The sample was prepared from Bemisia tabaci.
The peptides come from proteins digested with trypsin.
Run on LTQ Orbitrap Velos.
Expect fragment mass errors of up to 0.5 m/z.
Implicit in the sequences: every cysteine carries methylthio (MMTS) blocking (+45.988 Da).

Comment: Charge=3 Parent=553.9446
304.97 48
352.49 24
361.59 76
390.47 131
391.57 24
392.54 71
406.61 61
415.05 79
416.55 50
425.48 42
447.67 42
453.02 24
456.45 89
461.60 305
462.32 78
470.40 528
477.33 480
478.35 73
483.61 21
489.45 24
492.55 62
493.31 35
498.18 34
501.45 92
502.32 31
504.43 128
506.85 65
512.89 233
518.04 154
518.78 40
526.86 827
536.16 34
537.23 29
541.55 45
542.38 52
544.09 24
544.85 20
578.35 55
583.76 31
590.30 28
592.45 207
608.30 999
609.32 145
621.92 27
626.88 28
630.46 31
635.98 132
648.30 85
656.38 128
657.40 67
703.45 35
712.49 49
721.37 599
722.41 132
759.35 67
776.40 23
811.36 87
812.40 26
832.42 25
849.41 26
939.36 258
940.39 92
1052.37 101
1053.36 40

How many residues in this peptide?
The peptide is 14 residues long.

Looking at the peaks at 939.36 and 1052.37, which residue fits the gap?
The match is leucine or isoleucine (L/I): gap 113.01, residue mass 113.08.

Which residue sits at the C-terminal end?
Lysine (K).

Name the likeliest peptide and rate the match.
SYHIFYQIMSGSVK
Confidence: 99%
Alternatives: none close

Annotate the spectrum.
390.47 [y4], 391.57 [y4 M+1], 461.60 [b7-H2O^2+ or b7-NH3^2+], 470.40 [b7^2+], 477.33 [y5], 478.35 [y5 M+1], 501.45 [b4], 502.32 [b4 M+1], 506.85 [y9^2+], 518.04 [b8-H2O^2+], 526.86 [b8^2+], 590.30 [y6-H2O], 592.45 [b9^2+], 608.30 [y6], 609.32 [y6 M+1], 635.98 [b10^2+], 648.30 [b5], 721.37 [y7], 722.41 [y7 M+1], 811.36 [b6], 812.40 [b6 M+1], 849.41 [y8], 939.36 [b7], 940.39 [b7 M+1], 1052.37 [b8], 1053.36 [b8 M+1]

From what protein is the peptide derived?
Myosin heavy chain, muscle (BEMITA_LOCUS1370, A0A9P0A0Z4), residues 283 to 296.

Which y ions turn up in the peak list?
y4, y5, y6, y7, y8 and y9.